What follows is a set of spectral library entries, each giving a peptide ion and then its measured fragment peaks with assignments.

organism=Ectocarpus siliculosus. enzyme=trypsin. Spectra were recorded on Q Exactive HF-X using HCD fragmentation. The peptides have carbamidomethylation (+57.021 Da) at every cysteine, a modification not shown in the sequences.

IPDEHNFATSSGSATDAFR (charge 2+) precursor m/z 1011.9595
147.112, 0.054
175.119, 0.280 y(1)+
183.147, 0.073 a(2)+
202.107, 0.204
211.142, 0.063 b(2)+
213.085, 0.066 internal PD
245.149, 0.144
252.106, 0.052
267.106, 0.095
284.186, 0.262
302.269, 0.079
326.167, 0.053 b(3)+
327.228, 0.214
342.126, 0.095
369.188, 0.058
374.252, 0.170
393.224, 0.491 y(3)+
427.216, 0.056 a(4)+
455.213, 0.122 b(4)+
456.285, 0.056
479.191, 0.126 internal PDEH
485.285, 0.244
508.250, 0.057 y(4)+
528.329, 0.221
564.276, 0.202 a(5)+
567.364, 0.158
592.272, 0.307 b(5)+
593.228, 0.082 internal PDEHN
609.287, 0.110
610.391, 0.067
680.324, 0.088
706.316, 0.321 b(6)+
707.302, 0.078
740.285, 0.096
767.342, 0.090
768.469, 0.169
776.331, 0.062
784.857, 0.362 y(15)++
811.322, 0.089
811.487, 0.065
819.904, 0.075
822.931, 0.153
823.923, 0.062
824.393, 0.223 y(8)+
825.383, 0.142 a(7)+
826.369, 0.052
831.844, 0.085
836.340, 0.052
840.352, 0.095
849.379, 0.224 y(16)++
853.384, 0.212 b(7)+
854.364, 0.088
870.401, 0.067
894.557, 0.060
898.360, 0.084
906.868, 0.158
907.396, 0.155 b(8)-NH3+
911.417, 0.229 y(9)+
912.399, 0.109
916.433, 0.060
924.422, 0.269 b(8)+
925.396, 0.098
933.400, 0.056
946.412, 0.121 y(18)-H2O++
946.912, 0.220 y(18)-NH3++
947.394, 0.111
955.419, 0.804 y(18)++
956.399, 0.103
974.951, 0.068
979.436, 0.082
979.903, 0.087
980.418, 0.109
981.437, 0.073 y(10)-NH3+
983.582, 0.620
989.435, 0.053
990.427, 0.095
993.459, 0.095
993.933, 0.085
994.453, 0.227
998.448, 0.443 y(10)+
1002.493, 0.386
1002.974, 0.743
1003.458, 1.000 precursor-NH3++
1007.433, 0.086
1025.442, 0.084
1092.511, 0.080
1093.034, 0.078
1099.502, 0.621 y(11)+
1124.534, 0.056
1170.541, 0.682 y(12)+
1317.609, 0.572 y(13)+
1373.637, 0.052
1389.645, 0.065
1414.577, 0.075
1431.651, 0.635 y(14)+
1563.645, 0.078
1568.717, 0.164 y(15)+
1630.718, 0.191
1812.721, 0.101
1813.700, 0.084
Confidence: near certain, 99%

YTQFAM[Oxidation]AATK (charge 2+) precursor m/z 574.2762
84.045, 0.173 imm(Q-NH3)
84.082, 0.166 imm(K-NH3)
86.097, 0.545
88.039, 0.041
101.071, 0.319 imm(Q)
102.055, 0.091
110.072, 0.246
112.087, 0.048
115.086, 0.061
119.081, 0.070
120.081, 0.200 imm(F)
129.065, 0.059
129.103, 0.491 y(1)-H2O+
130.087, 0.126 y(1)-NH3+
131.081, 0.063
132.101, 0.055
136.076, 1.000 imm(Y)
143.081, 0.043
143.117, 0.083
147.113, 0.298 y(1)+
155.080, 0.053
157.096, 0.043
157.133, 0.059
159.075, 0.111
159.091, 0.067
169.096, 0.074
171.111, 0.085
173.091, 0.082
173.128, 0.104
175.119, 0.367
185.091, 0.048
185.163, 0.060
187.071, 0.050
189.086, 0.070
192.102, 0.362
199.107, 0.061
201.123, 0.118
203.138, 0.046
204.133, 0.046
212.102, 0.065
215.138, 0.068
215.658, 0.134
217.081, 0.109
219.079, 0.045
230.080, 0.042
230.112, 0.128
232.139, 0.069
234.144, 0.049
237.123, 0.431 a(2)+
240.134, 0.043
244.164, 0.055
247.108, 0.158 b(2)-H2O+
248.162, 0.107 y(2)+
249.158, 0.066
265.118, 0.143 b(2)+
272.172, 0.285
274.101, 0.072
275.169, 0.065
277.152, 0.070
288.116, 0.044
302.286, 0.047
319.196, 0.040 y(3)+
346.178, 0.057
347.170, 0.042 internal QFA
375.163, 0.088 b(3)-H2O+
390.237, 0.103 y(4)+
401.706, 0.087
433.216, 0.250 y(8)-H2O++
458.219, 0.064
475.225, 0.041
477.176, 0.040
530.277, 0.046
537.260, 0.088
544.316, 0.107
557.274, 0.069
565.281, 0.065
565.765, 0.044 precursor-NH3++
608.308, 0.207 y(6)+
609.304, 0.046
633.274, 0.059
660.334, 0.045
670.818, 0.046
691.380, 0.161 y(7)-CH4SO+
692.367, 0.053
695.321, 0.052
706.332, 0.087
755.375, 0.294 y(7)+
758.367, 0.042
759.380, 0.074
762.873, 0.039
788.423, 0.052
802.414, 0.098
819.437, 0.119 y(8)-CH4SO+
820.424, 0.042
866.390, 0.086
872.480, 0.045
883.434, 0.159 y(8)+
884.424, 0.058
944.442, 0.118
984.457, 0.064
Confidence: near certain, 99%